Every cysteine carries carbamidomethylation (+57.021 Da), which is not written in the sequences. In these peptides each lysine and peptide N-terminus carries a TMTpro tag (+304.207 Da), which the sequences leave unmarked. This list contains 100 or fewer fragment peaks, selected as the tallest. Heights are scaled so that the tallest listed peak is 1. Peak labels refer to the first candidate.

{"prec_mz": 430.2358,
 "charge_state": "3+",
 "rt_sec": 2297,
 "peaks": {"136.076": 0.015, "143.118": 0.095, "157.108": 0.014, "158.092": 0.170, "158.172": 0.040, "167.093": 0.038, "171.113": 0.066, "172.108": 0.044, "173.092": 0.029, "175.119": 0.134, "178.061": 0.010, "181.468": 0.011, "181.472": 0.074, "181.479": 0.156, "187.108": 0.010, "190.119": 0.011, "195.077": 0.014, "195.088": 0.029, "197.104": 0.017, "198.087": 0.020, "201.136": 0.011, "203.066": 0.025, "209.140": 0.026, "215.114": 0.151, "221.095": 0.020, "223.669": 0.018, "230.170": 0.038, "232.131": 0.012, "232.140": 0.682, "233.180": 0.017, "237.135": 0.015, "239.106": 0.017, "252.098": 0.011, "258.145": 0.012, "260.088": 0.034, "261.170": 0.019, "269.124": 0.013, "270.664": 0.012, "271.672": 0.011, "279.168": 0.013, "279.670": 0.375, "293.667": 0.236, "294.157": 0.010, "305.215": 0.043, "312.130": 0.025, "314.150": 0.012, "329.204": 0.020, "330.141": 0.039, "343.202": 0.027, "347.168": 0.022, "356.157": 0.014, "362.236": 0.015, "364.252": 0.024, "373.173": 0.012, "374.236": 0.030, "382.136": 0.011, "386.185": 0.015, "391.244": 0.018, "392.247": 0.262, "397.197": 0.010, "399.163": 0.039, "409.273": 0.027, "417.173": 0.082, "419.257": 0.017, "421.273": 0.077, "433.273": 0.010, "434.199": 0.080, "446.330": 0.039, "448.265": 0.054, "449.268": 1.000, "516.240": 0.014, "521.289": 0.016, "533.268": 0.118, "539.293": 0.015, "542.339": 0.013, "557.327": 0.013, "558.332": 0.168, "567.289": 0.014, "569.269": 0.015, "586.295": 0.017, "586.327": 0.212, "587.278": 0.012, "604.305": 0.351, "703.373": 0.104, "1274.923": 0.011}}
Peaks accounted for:
y1 +R 175.119
y2 +G 232.140
y3 +D 347.168
y4 +S 434.199
y5 +V 533.268
y6 +A 604.305
y7 +V 703.373
b1 +S 392.247
b2 +G 449.268
b3 +H 586.327
b3^2+ 293.667
b4^2+ +V 343.202
y1-H2O 157.108
y1-NH3 158.092
y2-NH3 215.114
y3-NH3 330.141
y4-NH3 417.173
y5-NH3 516.240
y6-H2O 586.295
y6-NH3 587.278
a1 364.252
a2 421.273
a3 558.332
int VA-CO 143.118
int GH-CO 167.093
int VA 171.113
int VS 187.108
int GH 195.088
int SD 203.066
int HV-CO 209.140
int HV 237.135
int AVS 258.145
int SDG 260.088
int GHV 294.157
int AVSD 373.173
whole tag 305.215
Likeliest peptide: SGHVAVSDGR
P(correct): 0.99
Modified residues: only the fixed ones
Theoretical neutral mass: 1287.6856 Da
Matched intensity: 75%
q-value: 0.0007
Neutral mass: 1287.686 Da
Order not fixed by the main ion series: none

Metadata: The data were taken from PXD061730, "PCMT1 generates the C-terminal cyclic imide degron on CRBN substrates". Species listed for the study: Homo sapiens and Mus musculus. The sample: run type: fraction series; material: hippocampus; tmt channels: wild type and Crbn knockout mice (4 each); fraction: 14. enzyme=trypsin. Data were collected with HCD fragmentation on Orbitrap Eclipse.